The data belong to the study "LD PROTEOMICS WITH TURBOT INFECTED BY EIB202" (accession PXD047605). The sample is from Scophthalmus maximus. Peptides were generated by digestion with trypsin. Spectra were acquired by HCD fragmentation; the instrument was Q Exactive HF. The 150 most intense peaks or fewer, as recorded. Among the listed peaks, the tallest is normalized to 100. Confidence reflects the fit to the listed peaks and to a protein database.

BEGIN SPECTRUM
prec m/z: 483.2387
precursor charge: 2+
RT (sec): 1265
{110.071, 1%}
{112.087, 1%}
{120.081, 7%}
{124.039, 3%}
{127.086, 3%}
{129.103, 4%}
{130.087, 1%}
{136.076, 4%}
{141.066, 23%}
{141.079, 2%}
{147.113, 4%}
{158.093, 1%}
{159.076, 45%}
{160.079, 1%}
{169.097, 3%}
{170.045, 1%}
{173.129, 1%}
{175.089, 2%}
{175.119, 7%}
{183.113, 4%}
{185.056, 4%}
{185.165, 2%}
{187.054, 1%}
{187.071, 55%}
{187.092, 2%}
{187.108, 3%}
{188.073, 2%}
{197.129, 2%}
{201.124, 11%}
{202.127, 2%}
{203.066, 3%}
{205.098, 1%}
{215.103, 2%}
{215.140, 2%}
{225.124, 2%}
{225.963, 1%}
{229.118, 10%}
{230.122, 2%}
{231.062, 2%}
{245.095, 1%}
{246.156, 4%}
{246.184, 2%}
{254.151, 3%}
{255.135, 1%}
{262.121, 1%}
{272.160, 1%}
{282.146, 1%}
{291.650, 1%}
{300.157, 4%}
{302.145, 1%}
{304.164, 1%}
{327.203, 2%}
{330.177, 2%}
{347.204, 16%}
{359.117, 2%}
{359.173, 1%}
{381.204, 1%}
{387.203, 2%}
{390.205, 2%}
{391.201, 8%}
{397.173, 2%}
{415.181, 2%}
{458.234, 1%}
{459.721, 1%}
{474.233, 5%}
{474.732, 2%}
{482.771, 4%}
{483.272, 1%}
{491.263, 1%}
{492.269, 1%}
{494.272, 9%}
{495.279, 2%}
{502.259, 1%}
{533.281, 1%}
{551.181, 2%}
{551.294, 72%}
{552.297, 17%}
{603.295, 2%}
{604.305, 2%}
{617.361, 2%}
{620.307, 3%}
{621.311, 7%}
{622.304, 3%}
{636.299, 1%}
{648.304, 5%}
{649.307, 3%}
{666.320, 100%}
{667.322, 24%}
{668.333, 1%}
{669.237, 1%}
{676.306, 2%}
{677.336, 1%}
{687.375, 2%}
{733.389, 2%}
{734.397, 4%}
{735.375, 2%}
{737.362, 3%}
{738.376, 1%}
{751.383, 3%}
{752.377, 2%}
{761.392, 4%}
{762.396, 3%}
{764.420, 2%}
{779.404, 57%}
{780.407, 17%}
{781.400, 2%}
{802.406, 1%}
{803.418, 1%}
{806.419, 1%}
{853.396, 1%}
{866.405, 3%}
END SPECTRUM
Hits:
1. GELN[Deamidated]GFTAR - 99%
Modified residues: deamidation on N4; Explained intensity: 74%
Marked peaks: [(112.087, "imm. R-NH3"), (120.081, "imm. F"), (158.093, "y1-NH3"), (159.076, "a2"), (160.079, "a2 iso1"), (175.119, "y1"), (187.071, "b2"), (188.073, "b2 iso1"), (201.124, "internal-LN[Deamidated]-CO"), (202.127, "internal-LN[Deamidated]-CO iso1"), (205.098, "internal-GF"), (229.118, "internal-LN[Deamidated]"), (230.122, "internal-LN[Deamidated] iso1"), (246.156, "y2"), (272.160, "a3"), (282.146, "b3-H2O"), (300.157, "b3"), (330.177, "y3-NH3"), (347.204, "y3"), (381.204, "y7-H2O++"), (390.205, "y7++"), (397.173, "b4-H2O"), (415.181, "b4"), (474.233, "p-H2O++"), (474.732, "p-H2O++ iso1"), (494.272, "y4"), (495.279, "y4 iso1"), (533.281, "y5-H2O"), (551.294, "y5"), (552.297, "y5 iso1"), (648.304, "y6-H2O"), (649.307, "y6-H2O iso1"), (666.320, "y6"), (667.322, "y6 iso1"), (761.392, "y7-H2O"), (762.396, "y7-H2O iso1"), (779.404, "y7"), (780.407, "y7 iso1")]